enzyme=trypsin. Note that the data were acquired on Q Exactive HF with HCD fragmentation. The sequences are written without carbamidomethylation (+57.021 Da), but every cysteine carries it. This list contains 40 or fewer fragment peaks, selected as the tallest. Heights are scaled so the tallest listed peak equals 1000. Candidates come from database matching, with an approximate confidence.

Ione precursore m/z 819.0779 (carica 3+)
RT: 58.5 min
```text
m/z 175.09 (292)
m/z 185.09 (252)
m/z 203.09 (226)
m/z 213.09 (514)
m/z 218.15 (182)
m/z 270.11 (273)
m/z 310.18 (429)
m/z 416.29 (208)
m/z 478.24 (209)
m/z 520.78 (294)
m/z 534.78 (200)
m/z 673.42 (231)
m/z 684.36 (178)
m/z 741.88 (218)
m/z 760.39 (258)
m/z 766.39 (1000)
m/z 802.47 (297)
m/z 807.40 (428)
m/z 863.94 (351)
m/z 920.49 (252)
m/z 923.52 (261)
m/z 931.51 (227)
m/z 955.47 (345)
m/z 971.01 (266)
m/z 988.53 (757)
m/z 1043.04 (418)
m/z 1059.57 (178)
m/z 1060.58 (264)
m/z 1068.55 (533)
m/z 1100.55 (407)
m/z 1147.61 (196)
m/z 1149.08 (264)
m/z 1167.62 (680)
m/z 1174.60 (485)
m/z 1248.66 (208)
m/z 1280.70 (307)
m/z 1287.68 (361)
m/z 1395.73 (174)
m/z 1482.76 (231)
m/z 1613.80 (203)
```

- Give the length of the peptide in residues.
  The peptide is 23 residues long.

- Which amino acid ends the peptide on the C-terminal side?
  Lysine (K)

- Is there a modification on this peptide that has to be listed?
  No, there is none to report.

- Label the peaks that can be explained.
  y2 +YK at 310.18 | y8 at 923.52 | y9 +H at 1060.58 | y10 +S at 1147.61 | y11 +T at 1248.66 | y12 +F at 1395.73 | y13 +S at 1482.76 | y13++ at 741.88 | y14 +M at 1613.80 | y14++ at 807.40 | y15++ +L at 863.94 | y16++ +L at 920.49 | y17++ +T at 971.01 | y19++ +GS at 1043.04 | y20++ +D at 1100.55 | y21++ +P at 1149.08 | y21+++ at 766.39 | int(PDG) at 270.11

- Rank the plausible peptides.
  SAPDGSTLLMSFTSHTINATLYK
How sure: 99%
Not ruled out: none in contention